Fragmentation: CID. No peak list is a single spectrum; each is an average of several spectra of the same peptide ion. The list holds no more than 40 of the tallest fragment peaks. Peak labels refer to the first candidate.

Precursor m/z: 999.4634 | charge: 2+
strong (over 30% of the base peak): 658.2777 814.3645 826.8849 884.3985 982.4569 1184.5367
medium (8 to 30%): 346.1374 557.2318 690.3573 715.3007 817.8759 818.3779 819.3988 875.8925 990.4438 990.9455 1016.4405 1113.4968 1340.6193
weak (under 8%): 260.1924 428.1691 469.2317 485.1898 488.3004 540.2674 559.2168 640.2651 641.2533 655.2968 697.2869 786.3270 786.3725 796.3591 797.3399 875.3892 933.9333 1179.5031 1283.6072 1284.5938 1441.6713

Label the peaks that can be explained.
{"y2+": 260.1924, "y4+": 488.3004, "y6+": 690.3573, "y7+": 819.3988, "y8+": 982.4569, "y9+": 1113.4968, "y10+": 1184.5367, "y11+": 1283.6072, "y12+": 1340.6193, "y13+": 1441.6713, "y15++": 826.8849, "y16++": 884.3985, "y17++": 933.9333, "b3+": 346.1374, "b5+": 557.2318, "b6+": 658.2777, "b7+": 715.3007, "b8+": 814.3645, "b10+": 1016.4405, "b11+": 1179.5031, "y15-H2O++": 817.8759, "y15-NH3++": 818.3779, "y16-H2O++": 875.3892, "y16-NH3++": 875.8925, "b6-H2O+": 640.2651, "b6-NH3+": 641.2533, "b7-H2O+": 697.2869, "b8-H2O+": 796.3591, "b8-NH3+": 797.3399, "a8+": 786.3725, "prec-H2O++": 990.4438, "prec-NH3++": 990.9455, "internal-DPNT": 428.1691, "internal-PNTGV": 469.2317, "internal-PNTGVA": 540.2674, "y11+ 13C": 1284.5938}

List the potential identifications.
1) MVDPNTGVAMYESDDIIK (prob. 99%)

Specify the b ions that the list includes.
b3, b5, b6, b7, b8, b10 and b11.